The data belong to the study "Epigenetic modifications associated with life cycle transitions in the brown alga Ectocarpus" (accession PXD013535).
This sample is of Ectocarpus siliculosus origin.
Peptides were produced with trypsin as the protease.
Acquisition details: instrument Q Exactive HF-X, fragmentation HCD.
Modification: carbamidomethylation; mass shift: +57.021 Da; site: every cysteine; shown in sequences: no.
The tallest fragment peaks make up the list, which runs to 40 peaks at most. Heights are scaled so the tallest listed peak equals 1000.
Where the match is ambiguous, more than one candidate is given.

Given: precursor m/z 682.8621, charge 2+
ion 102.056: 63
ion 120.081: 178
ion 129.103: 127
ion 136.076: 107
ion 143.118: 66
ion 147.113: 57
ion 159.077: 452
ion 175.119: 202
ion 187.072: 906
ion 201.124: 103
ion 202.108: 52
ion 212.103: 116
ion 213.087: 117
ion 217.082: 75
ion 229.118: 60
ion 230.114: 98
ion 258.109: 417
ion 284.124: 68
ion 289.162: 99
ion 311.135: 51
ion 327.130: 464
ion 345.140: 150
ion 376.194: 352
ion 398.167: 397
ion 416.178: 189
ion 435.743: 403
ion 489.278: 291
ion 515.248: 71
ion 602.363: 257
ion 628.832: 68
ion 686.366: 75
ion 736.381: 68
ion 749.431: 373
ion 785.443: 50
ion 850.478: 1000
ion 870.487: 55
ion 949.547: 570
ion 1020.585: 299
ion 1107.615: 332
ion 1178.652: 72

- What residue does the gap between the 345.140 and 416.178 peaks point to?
  For a gap of 71.038, the match is alanine (A), with residue mass 71.037.

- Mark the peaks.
  850.478: y7+ | 187.072: b2+ | 949.547: y8+ | 327.130: b4-H2O+ | 159.077: a2+ | 258.109: b3+ | 398.167: b5-H2O+ | 749.431: y6+ | 376.194: y3+ | 1107.615: y10+ | 1020.585: y9+ | 489.278: y4+ | 602.363: y5+ | 175.119: y1+ | 416.178: b5+ | 120.081: F immonium | 345.140: b4+ | 201.124: VT internal | 289.162: y2+ | 230.114: a3+ | 1178.652: y11+ | 515.248: b6+

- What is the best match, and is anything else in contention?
  1. DAASAVTFLLSNR [0.99]

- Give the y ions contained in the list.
  y1, y2, y3, y4, y5, y6, y7, y8, y9, y10 and y11.

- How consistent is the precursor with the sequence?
  Since the calculated m/z is 682.8621, the error works out to +0.1 ppm.

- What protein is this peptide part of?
  Myosin-like protein (Esi_0038_0013, D8LLV4), residues 1263 to 1275.